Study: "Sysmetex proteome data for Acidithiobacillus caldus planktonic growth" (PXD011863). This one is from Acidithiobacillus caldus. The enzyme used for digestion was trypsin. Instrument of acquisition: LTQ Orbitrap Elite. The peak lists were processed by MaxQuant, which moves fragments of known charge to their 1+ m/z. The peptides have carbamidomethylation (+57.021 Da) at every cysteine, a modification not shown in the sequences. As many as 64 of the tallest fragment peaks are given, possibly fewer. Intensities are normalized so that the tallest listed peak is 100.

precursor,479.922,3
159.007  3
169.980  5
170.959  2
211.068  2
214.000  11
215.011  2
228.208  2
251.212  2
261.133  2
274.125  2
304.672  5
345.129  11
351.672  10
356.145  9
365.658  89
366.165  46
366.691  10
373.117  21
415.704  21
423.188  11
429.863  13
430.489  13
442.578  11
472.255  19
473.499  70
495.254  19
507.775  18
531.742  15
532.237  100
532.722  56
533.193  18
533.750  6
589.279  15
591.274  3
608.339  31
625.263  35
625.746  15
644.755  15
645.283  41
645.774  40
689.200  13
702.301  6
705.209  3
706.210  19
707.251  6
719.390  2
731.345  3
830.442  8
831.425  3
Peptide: RMVSDLQLAYNK
Conf.: fairly confident
Mods: none | Formula: C62H104N18O19S | Backbone bonds with an ion: 5 of 11 | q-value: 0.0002 | Organism: Acidithiobacillus caldus | Precursor neutral mass: 1436.744 Da | Residues the ladder does not order: R1-D5, Y10-K12
Marked peaks:
304.672	y5²⁺
351.672	b6²⁺
415.704	b7²⁺
472.255	b8²⁺
495.254	y4
507.775	b9²⁺
589.279	b5
608.339	y5
719.390	y6-NH3
830.442	b7